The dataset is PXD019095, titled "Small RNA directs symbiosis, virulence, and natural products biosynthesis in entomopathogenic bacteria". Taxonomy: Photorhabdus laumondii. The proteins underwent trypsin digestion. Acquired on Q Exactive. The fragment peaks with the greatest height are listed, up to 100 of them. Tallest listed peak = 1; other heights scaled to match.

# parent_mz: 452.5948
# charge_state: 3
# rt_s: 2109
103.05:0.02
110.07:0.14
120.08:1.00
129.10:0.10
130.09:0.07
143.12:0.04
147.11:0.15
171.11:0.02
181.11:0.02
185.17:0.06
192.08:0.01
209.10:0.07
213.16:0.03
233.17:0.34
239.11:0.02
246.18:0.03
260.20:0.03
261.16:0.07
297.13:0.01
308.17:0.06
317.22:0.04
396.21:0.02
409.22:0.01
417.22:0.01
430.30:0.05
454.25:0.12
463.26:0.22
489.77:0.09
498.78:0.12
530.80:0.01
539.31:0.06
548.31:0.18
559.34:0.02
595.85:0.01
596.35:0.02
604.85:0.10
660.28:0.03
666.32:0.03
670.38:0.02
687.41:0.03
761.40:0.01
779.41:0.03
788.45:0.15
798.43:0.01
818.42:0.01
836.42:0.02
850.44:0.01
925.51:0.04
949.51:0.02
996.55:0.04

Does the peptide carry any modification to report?
No, none to report.

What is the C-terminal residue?
K, lysine.

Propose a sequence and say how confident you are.
FLVAHTQELGLK
ID confidence: 0.99

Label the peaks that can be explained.
y1 at 147.11; y2 at 260.20; y3 at 317.22; y4 at 430.30; y5 at 559.34; y6 at 687.41; y7 at 788.45; y8 at 925.51; y8^2 at 463.26; y9 at 996.55; y9^2 at 498.78; y10^2 at 548.31; y11^2 at 604.85; b2 at 261.16; y1-H2O at 129.10; y1-NH3 at 130.09; y6-NH3 at 670.38; y8-H2O^2 at 454.25; y9-H2O^2 at 489.77; y10-H2O^2 at 539.31; y11-H2O^2 at 595.85; a2 at 233.17; internal VA-CO at 143.12; internal VA at 171.11; internal AH-CO at 181.11; internal LV-CO at 185.17; internal AH at 209.10; internal LV at 213.16; internal HT at 239.11; internal VAH at 308.17; internal VAHT at 409.22; imm. H at 110.07; imm. F at 120.08

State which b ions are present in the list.
b2.

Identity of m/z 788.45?
That's y7 at m/z 788.45, in other words the last 7 residues (TQELGLK), charge 1+.